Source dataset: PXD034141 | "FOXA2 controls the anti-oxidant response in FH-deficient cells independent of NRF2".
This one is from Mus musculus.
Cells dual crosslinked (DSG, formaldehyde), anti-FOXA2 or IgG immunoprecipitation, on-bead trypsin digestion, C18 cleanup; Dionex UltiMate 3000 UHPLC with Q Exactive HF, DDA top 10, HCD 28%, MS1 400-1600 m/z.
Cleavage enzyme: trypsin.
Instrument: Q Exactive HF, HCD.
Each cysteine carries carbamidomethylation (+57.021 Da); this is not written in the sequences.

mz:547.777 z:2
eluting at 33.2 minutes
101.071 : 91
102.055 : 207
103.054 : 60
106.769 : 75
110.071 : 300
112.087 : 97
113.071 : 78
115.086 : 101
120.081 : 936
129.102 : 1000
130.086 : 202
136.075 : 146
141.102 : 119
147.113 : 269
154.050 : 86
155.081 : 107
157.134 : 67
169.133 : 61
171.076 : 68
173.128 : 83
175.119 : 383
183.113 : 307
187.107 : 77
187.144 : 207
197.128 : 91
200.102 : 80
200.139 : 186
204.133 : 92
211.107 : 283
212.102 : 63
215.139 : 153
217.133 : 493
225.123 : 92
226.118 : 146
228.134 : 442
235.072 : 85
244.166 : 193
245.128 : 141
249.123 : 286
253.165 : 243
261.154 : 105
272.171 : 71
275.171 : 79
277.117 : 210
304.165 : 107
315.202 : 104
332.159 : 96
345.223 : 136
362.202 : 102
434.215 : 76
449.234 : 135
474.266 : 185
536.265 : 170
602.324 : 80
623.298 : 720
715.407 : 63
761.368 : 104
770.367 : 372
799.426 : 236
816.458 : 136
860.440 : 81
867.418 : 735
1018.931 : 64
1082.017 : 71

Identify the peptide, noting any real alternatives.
{"INPFSSSTNK": "99%"}

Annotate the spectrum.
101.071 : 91 ?
102.055 : 207 ?
103.054 : 60 ?
106.769 : 75 ?
110.071 : 300 ?
112.087 : 97 ?
113.071 : 78 ?
115.086 : 101 ?
120.081 : 936 imm F
129.102 : 1000 y1-H2O
130.086 : 202 y1-NH3
136.075 : 146 ?
141.102 : 119 ?
147.113 : 269 y1
154.050 : 86 ?
155.081 : 107 ?
157.134 : 67 ?
169.133 : 61 ?
171.076 : 68 ?
173.128 : 83 ?
175.119 : 383 ?
183.113 : 307 ?
187.107 : 77 ?
187.144 : 207 ?
197.128 : 91 ?
200.102 : 80 ?
200.139 : 186 a2
204.133 : 92 ?
211.107 : 283 b2-NH3
212.102 : 63 ?
215.139 : 153 ?
217.133 : 493 ?
225.123 : 92 ?
226.118 : 146 ?
228.134 : 442 b2
235.072 : 85 ?
244.166 : 193 ?
245.128 : 141 ?
249.123 : 286 ?
253.165 : 243 ?
261.154 : 105 y2
272.171 : 71 ?
275.171 : 79 ?
277.117 : 210 ?
304.165 : 107 ?
315.202 : 104 ?
332.159 : 96 internal-PFS
345.223 : 136 ?
362.202 : 102 y3
434.215 : 76 y8(2+)
449.234 : 135 y4
474.266 : 185 ?
536.265 : 170 y5
602.324 : 80 ?
623.298 : 720 y6
715.407 : 63 ?
761.368 : 104 ?
770.367 : 372 y7
799.426 : 236 ?
816.458 : 136 ?
860.440 : 81 ?
867.418 : 735 y8
1018.931 : 64 ?
1082.017 : 71 ?
Further peaks fit a co-eluting peptide: FETLQAQAGK (2+, m/z 546.79): y2 204.133, y3 275.171, b2 277.117, y5 474.266, y6 602.324, y7 715.407, y8 816.458